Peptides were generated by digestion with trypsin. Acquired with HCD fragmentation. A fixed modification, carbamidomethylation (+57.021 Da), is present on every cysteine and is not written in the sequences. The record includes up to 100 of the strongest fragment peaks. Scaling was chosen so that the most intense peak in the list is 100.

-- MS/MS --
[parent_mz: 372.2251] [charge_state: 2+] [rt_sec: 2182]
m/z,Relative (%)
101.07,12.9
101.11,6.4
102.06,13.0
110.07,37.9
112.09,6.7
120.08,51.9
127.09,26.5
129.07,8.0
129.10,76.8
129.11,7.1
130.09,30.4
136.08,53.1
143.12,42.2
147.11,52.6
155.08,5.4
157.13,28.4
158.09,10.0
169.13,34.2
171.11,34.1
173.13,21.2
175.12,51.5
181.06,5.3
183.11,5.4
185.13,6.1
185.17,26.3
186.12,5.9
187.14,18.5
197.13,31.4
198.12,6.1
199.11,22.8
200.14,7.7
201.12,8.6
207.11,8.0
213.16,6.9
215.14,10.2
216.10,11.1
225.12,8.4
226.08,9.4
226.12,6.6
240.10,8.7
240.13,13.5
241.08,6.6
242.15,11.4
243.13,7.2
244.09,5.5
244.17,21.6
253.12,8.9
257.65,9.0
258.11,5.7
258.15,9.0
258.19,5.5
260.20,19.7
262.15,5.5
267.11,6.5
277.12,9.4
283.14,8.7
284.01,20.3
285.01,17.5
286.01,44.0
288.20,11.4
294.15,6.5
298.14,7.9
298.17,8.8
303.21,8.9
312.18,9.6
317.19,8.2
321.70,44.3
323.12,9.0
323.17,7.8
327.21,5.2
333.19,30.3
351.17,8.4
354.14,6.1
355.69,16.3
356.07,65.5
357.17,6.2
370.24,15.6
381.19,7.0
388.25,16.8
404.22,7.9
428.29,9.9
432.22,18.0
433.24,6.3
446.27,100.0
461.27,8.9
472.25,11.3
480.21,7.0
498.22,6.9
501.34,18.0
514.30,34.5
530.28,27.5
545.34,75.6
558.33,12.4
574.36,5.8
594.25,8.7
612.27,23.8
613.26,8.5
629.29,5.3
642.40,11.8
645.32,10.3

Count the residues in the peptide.
7 residues.

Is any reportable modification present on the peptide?
Modifications to report: none.

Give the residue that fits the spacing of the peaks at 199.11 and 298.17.
The separation is 99.06, consistent with valine (V) at residue mass 99.07.

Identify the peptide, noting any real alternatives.
TPVLASR
Posterior probability: 99%
Close rivals: nothing close

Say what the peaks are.
* 112.09 = Imm-R-NH3
* 129.11 = Imm-R
* 158.09 = y1-NH3
* 171.11 = a2
* 175.12 = y1
* 199.11 = b2
* 262.15 = y2
* 298.17 = b3
* 321.70 = y6 2+
* 333.19 = y3
* 446.27 = y4
* 545.34 = y5
* 642.40 = y6

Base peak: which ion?
You are looking at y4 at m/z 446.27, which corresponds to the last 4 residues (LASR), charge 1+.